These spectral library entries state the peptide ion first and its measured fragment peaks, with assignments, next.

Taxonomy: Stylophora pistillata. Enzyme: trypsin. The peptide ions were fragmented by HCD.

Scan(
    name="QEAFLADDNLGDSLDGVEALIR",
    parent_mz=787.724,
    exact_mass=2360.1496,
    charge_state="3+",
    moz=[120.0809, 126.9521, 129.1023, 136.0755, 173.1283, 175.1186, 187.0712, 197.2420, 200.1393, 201.1232, 211.1435, 215.1398, 227.1020, 258.1083, 260.0880, 288.2021, 298.1394, 301.1138, 312.1182, 329.1455, 386.2030, 401.2862, 408.1790, 430.1940, 431.1931, 458.2029, 459.1874, 472.3230, 476.2126, 477.2078, 529.2383, 572.2728, 589.2971, 601.3669, 642.3196, 660.3298, 700.4316, 725.3328, 757.4610, 760.4354, 775.3653, 778.9871, 838.4208, 872.4875, 874.4758, 880.4265, 890.3864, 951.4905, 985.5817, 986.5712, 987.4149, 1004.4263, 1005.4326, 1072.5999, 1073.5891, 1081.5077, 1100.4922, 1101.4708, 1161.6439, 1167.6515, 1187.6342, 1226.6433, 1227.6281, 1244.6428],
    abundance=[41.1, 4.8, 11.9, 15.6, 12.4, 33.0, 12.5, 10.2, 9.6, 10.5, 5.1, 5.1, 11.9, 5.0, 4.0, 12.9, 4.0, 28.9, 5.5, 13.3, 9.7, 10.9, 17.6, 4.6, 5.4, 4.1, 14.4, 18.2, 11.3, 3.7, 4.7, 10.6, 10.5, 44.4, 9.8, 9.1, 11.5, 15.0, 59.3, 4.2, 5.1, 4.5, 16.5, 100.0, 10.4, 4.7, 8.8, 4.5, 16.9, 11.5, 10.5, 12.9, 13.8, 19.1, 11.8, 4.0, 5.2, 4.1, 45.1, 12.7, 16.1, 5.0, 9.2, 38.9],
    annotation=["imm. F", "", "", "", "internal-SL-CO", "y1", "internal-AD", "", "", "internal-SL", "", "", "", "b2", "internal-GDS", "y2", "", "", "b3-NH3", "b3", "", "y3", "", "", "", "b4-H2O", "b4-NH3", "y4", "b4", "", "", "b5-NH3", "b5", "y5", "b6-H2O", "b6", "y6", "", "y7", "", "b7", "", "", "y8", "", "", "b8", "", "", "", "b9-NH3", "b9", "b9 M+1", "y10", "", "", "b10-NH3", "", "", "", "y11", "y12-H2O", "y12-NH3", "y12"]
)
Probability: 0.99

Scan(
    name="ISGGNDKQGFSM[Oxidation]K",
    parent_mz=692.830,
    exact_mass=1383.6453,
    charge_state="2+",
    moz=[127.1941, 129.1025, 130.0864, 147.1132, 173.0927, 173.1285, 201.0879, 201.1238, 230.1503, 235.0751, 240.1344, 294.1479, 316.1244, 317.1809, 344.1202, 381.1817, 431.1529, 500.2805, 521.2754, 528.2484, 532.2607, 535.7471, 544.2374, 552.2628, 560.7724, 564.2582, 585.2736, 592.7714, 595.2818, 595.7806, 604.2894, 627.2841, 627.7780, 628.7734, 632.3043, 636.2878, 643.3104, 649.3301, 651.8318, 652.3243, 660.8311, 675.3173, 683.8273, 684.3199, 696.3015, 713.3245, 777.4282, 782.3826, 800.3834, 809.4334, 818.3581, 818.8779, 841.4247, 891.3958, 892.4496, 956.4464, 1004.4866, 1006.4861, 1070.4834, 1091.5084, 1120.5454, 1184.5446, 1207.5652, 1271.5636],
    abundance=[4.0, 21.9, 7.4, 13.8, 2.7, 16.6, 2.7, 12.0, 7.8, 2.3, 4.9, 9.4, 2.6, 8.1, 2.7, 14.6, 2.8, 2.0, 8.1, 2.5, 5.7, 2.0, 7.1, 2.2, 31.4, 5.9, 12.3, 26.0, 7.0, 7.9, 50.7, 6.9, 6.0, 2.5, 2.5, 53.6, 2.6, 6.4, 12.7, 10.3, 100.0, 2.1, 16.9, 10.2, 4.4, 5.8, 5.4, 2.4, 8.4, 4.6, 8.2, 2.1, 10.7, 5.1, 2.7, 6.9, 6.7, 1.9, 2.1, 4.7, 11.2, 12.5, 7.6, 6.4],
    annotation=["", "y1-H2O", "y1-NH3", "y1", "", "a2", "", "b2", "a3", "internal-SM[Oxidation]", "b3-H2O", "y2", "internal-SGGN", "y3-CH4SO", "internal-GGND", "y3", "", "", "y5-CH4SO", "y4", "y10-CH4SO²⁺", "y9²⁺", "b6", "", "y11-CH4SO²⁺", "y10²⁺", "y5", "y11²⁺", "", "", "y12-CH4SO²⁺", "y12-H2O²⁺", "y12-NH3²⁺", "", "", "y12²⁺", "", "y6-CH4SO", "", "", "precursor-CH4SO²⁺", "", "precursor-H2O²⁺", "precursor-NH3²⁺", "y6-NH3", "y6", "y7-CH4SO", "b8-H2O", "b8", "", "", "", "y7", "", "y8-CH4SO", "y8", "b10", "", "y9", "b11", "", "y11", "y12-CH4SO", "y12"]
)
Probability: 0.99

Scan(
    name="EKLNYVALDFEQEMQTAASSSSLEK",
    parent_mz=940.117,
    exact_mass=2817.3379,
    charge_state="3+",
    moz=[120.0810, 129.1023, 136.0757, 147.1128, 155.0815, 157.1335, 159.0764, 173.0920, 175.1191, 183.0765, 185.1287, 201.0869, 201.1228, 215.1394, 227.1018, 240.1346, 254.1130, 258.1084, 258.1453, 347.1557, 434.1873, 563.3033, 574.3286, 650.3396, 661.3635, 664.3279, 712.3723, 729.3957, 737.3689, 743.3789, 744.3779, 747.4095, 774.4495, 790.3915, 791.3851, 808.4039, 845.4905, 853.4197, 864.4198, 872.4182, 879.4434, 922.4708, 931.5168, 948.4324, 973.5467, 974.5290, 980.4888, 1010.5184, 1028.5173, 1044.5848, 1046.5492, 1047.5321, 1061.5300, 1090.5403, 1091.5333, 1092.5164, 1106.5939, 1108.5486, 1131.6085, 1203.6150, 1239.5900, 1284.6091, 1322.6558, 1368.6245],
    abundance=[70.7, 66.2, 52.3, 27.3, 14.6, 14.9, 15.9, 23.7, 15.3, 15.8, 19.0, 35.3, 19.5, 14.3, 21.1, 17.9, 17.7, 20.9, 16.1, 98.8, 22.6, 14.8, 25.5, 31.1, 58.0, 15.4, 27.9, 20.1, 72.5, 16.3, 19.0, 20.6, 47.9, 18.3, 14.9, 95.9, 38.7, 16.9, 19.4, 18.9, 85.6, 17.7, 24.8, 16.0, 32.5, 15.1, 100.0, 17.0, 14.7, 22.6, 23.8, 15.4, 23.7, 16.8, 36.0, 16.0, 23.2, 53.0, 29.5, 15.7, 34.7, 15.3, 18.1, 19.8],
    annotation=["imm. F", "y1-H2O", "imm. Y", "y1", "internal-TA-H2O", "internal-AL-CO", "internal-AS", "internal-TA", "", "", "internal-AL", "", "internal-SL", "", "", "b2-H2O", "", "internal-EQ", "b2", "", "", "y5", "", "y6", "", "", "", "b6-H2O", "y7", "", "", "b6", "", "b13²⁺", "y8-NH3", "y8", "", "", "", "", "y9", "", "b8", "", "", "", "y10", "", "", "", "b9", "", "", "y11-H2O", "y11-NH3", "", "", "y11", "", "", "y12", "", "b11", "y13"]
)
Probability: 0.99

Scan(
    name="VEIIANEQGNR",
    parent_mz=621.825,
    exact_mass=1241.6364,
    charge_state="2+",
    moz=[120.0807, 127.1966, 129.1019, 130.0864, 147.1125, 175.1190, 183.1141, 185.1279, 186.0906, 197.9425, 199.1803, 201.1229, 215.1393, 227.1752, 229.1178, 240.0979, 241.0814, 243.1337, 244.0915, 249.1230, 258.1080, 260.1955, 262.1198, 277.1178, 294.1805, 297.1808, 298.2130, 342.2014, 346.1833, 361.1863, 362.1873, 365.2190, 413.2393, 455.2839, 474.2422, 474.7083, 480.2431, 501.0233, 595.2715, 603.2806, 700.2991, 709.3173, 717.3262, 771.3349, 788.3630, 800.3626, 838.3574, 884.4141, 901.4469, 949.3793, 965.4047, 966.4147, 1014.2972, 1014.5306, 1043.4452, 1143.5597],
    abundance=[27.0, 4.0, 5.1, 2.3, 6.2, 5.1, 1.3, 1.7, 2.4, 5.9, 16.4, 34.0, 2.7, 6.7, 91.2, 2.6, 1.4, 2.1, 1.3, 19.7, 2.6, 2.1, 5.3, 7.6, 2.7, 1.4, 1.7, 35.2, 6.6, 2.4, 6.4, 4.6, 2.0, 1.8, 10.7, 2.7, 5.9, 1.5, 2.7, 10.1, 2.2, 5.2, 34.3, 6.5, 100.0, 1.9, 5.6, 4.8, 65.9, 8.4, 1.5, 6.9, 2.4, 44.7, 2.3, 2.3],
    annotation=["", "", "", "", "", "y1", "", "internal-IA", "", "", "internal-II-CO", "a2", "internal-EI-CO", "internal-II", "b2", "internal-EQ-H2O", "", "internal-EI", "internal-NE", "", "internal-EQ", "", "", "", "", "", "internal-IIA", "b3", "y3", "", "", "", "", "b4", "y4", "", "", "", "", "y5", "y6-NH3", "", "y6", "y7-NH3", "y7", "", "", "y8-NH3", "y8", "", "", "", "", "y9", "", ""]
)
Probability: 0.99

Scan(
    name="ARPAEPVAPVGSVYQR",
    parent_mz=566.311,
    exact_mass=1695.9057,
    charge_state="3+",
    moz=[120.0810, 129.1024, 130.0866, 136.0758, 147.1126, 159.0921, 169.1336, 173.1282, 175.1190, 176.1070, 187.1079, 187.1447, 197.1288, 201.1233, 217.0989, 221.1285, 231.1137, 235.1074, 240.0975, 249.1237, 255.1491, 263.1031, 272.1767, 301.1877, 303.2139, 303.3841, 303.4285, 307.1440, 311.6684, 320.1247, 361.2035, 396.7220, 421.1890, 453.2453, 466.2418, 488.7618, 525.2782, 542.7762, 546.2972, 556.8242, 598.2938, 606.3100, 606.8063, 652.3425, 678.3162, 693.4044, 709.3623, 717.3600, 721.3991, 731.3765, 735.3340, 764.4454, 792.4372, 808.4332, 831.4597, 832.4529, 844.4623, 882.4036, 905.4854, 931.4932, 973.5085, 976.5234, 983.4520, 1101.5619],
    abundance=[100.0, 27.7, 6.5, 24.2, 14.8, 11.3, 33.0, 12.8, 15.1, 17.8, 8.4, 7.4, 13.6, 7.8, 8.3, 26.3, 9.1, 12.2, 5.2, 13.2, 5.3, 7.9, 13.4, 5.7, 7.5, 15.4, 10.5, 9.2, 14.7, 7.5, 7.0, 7.3, 6.3, 28.2, 8.2, 6.1, 28.0, 6.2, 5.1, 5.4, 6.4, 5.6, 11.0, 7.6, 7.0, 12.6, 66.9, 7.4, 26.5, 13.9, 19.8, 25.3, 46.5, 21.3, 16.9, 6.2, 11.2, 29.1, 46.5, 6.5, 8.0, 10.5, 7.6, 7.3],
    annotation=["", "", "", "imm. Y", "", "", "", "", "y1", "", "", "", "", "", "", "", "", "", "", "", "", "", "", "", "", "", "", "", "b6²⁺", "", "b7²⁺", "b8²⁺", "", "y8²⁺", "y3", "y9²⁺", "b5", "", "", "", "", "", "", "y5", "", "a7", "y6", "", "b7", "", "", "a8", "b8", "y7", "", "", "", "", "y8", "", "", "y9", "", ""]
)
Probability: 0.99

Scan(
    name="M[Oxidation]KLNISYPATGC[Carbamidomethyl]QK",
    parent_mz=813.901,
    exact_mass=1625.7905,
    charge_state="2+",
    moz=[120.0807, 126.9300, 129.1020, 136.0755, 147.1126, 165.0683, 171.1481, 175.1185, 184.1080, 193.0973, 200.1389, 212.1385, 226.1181, 228.1343, 244.0902, 244.1649, 258.1463, 275.1699, 276.1369, 307.2102, 325.2222, 327.1653, 356.2336, 371.2104, 389.2204, 435.2027, 458.2435, 484.3134, 486.2354, 492.2224, 503.2622, 552.3511, 554.3312, 570.3325, 588.3500, 593.2690, 603.2512, 616.3489, 664.3105, 743.3534, 744.3273, 745.8707, 749.3589, 761.3597, 763.9003, 768.3893, 773.3729, 781.9050, 796.3727, 802.4422, 804.3817, 805.3864, 831.4031, 850.3941, 864.3467, 866.4574, 924.4235, 1011.4539, 1107.5144, 1124.5403, 1221.5687, 1238.5819, 1351.6698, 1352.6495],
    abundance=[2.8, 7.0, 30.3, 10.6, 11.4, 2.6, 2.7, 7.9, 9.8, 2.7, 3.3, 17.0, 8.8, 3.3, 3.1, 12.3, 3.5, 4.4, 32.1, 7.3, 8.1, 2.5, 2.5, 3.8, 27.9, 3.8, 2.5, 2.5, 3.6, 16.0, 10.2, 4.4, 2.6, 3.0, 2.6, 17.5, 2.8, 13.8, 3.6, 3.2, 3.4, 3.6, 18.3, 100.0, 3.6, 4.3, 9.7, 27.3, 11.2, 3.5, 9.3, 18.4, 3.9, 3.8, 3.3, 15.7, 28.5, 73.5, 3.1, 23.0, 3.7, 44.4, 34.4, 9.8],
    annotation=["", "", "y1-H2O", "imm. Y", "y1", "", "", "", "", "", "internal-LN-CO", "b2-CH4SO", "", "internal-LN", "", "", "y2-NH3", "y2", "b2", "", "b3-CH4SO", "internal-PATG", "", "b3-H2O", "b3", "y3", "", "", "b4-NH3", "y4", "b4", "b5-CH4SO", "", "", "a5", "y5", "", "b5", "y6", "y7-H2O", "y7-NH3", "", "", "y7", "", "", "", "precursor-CH4SO²⁺", "", "b7-CH4SO", "", "precursor-NH3²⁺", "", "", "", "", "y8", "y9", "y10-NH3", "y10", "y11-NH3", "y11", "y12", ""]
)
Probability: 0.99